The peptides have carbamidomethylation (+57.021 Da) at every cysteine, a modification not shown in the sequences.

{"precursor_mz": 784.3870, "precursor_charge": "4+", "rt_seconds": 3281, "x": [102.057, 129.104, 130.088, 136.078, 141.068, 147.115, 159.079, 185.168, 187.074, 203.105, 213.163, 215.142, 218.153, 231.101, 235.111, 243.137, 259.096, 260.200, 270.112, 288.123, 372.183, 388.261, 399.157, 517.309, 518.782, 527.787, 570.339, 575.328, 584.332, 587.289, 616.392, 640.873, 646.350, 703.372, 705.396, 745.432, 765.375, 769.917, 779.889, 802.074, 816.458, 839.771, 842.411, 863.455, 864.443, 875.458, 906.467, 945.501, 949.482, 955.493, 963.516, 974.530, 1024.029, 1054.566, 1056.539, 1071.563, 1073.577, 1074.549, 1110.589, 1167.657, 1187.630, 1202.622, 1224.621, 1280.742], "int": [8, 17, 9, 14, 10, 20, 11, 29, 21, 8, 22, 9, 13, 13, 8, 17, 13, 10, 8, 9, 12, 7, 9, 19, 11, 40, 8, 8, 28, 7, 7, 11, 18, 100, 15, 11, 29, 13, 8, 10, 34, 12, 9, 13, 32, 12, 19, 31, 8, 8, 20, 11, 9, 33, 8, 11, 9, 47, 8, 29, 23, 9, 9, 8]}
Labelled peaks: 147.12 (y1 +K); 218.15 (y2 +A); 875.46 (y8); 974.53 (y9 +V); 1024.03 (y19++); 802.07 (y22+++ +EEV); 839.77 (y23+++ +I); 863.46 (y24+++ +A); 906.47 (y25+++ +E); 949.48 (y26+++ +E); 187.07 (b2 +AD); 288.12 (b3 +T); 129.10 (y1-H2O); 130.09 (y1-NH3); 765.38 (y14-NH3++); 270.11 (b3-H2O); 399.16 (b4-H2O); 159.08 (a2); 779.89 (p-NH3++++); 372.18 (int(IEE)); 102.06 (immonium E)
Suggested sequence: ADTEEAIEEVSGKVEDTQEVVADKVDEAK isolated at M+1
Confidence: 85%
Molecular formula: C130H213N33O56 | Calculated mass: 3132.4834 Da | Matched intensity: 26% | Cleavages seen: 11 of 28 | Source protein: General stress protein (CNY62_10235, A0A1D2JXD2) | Residues: 109-137 | Taxon: Brochothrix thermosphacta | Order not fixed by the main ion series: A1-D2, E8-V10, S11-V20, A22-E27

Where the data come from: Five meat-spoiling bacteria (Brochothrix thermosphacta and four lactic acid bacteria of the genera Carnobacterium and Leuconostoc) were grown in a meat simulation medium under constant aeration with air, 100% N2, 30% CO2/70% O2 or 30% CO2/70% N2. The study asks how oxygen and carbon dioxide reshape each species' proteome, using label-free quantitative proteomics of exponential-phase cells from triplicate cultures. Conditions of this sample: material: bacterial cells; medium: meat simulation medium; time: exponential growth phase. The proteins had been digested by trypsin. Note that the data were acquired on Q Exactive HF-X with HCD fragmentation.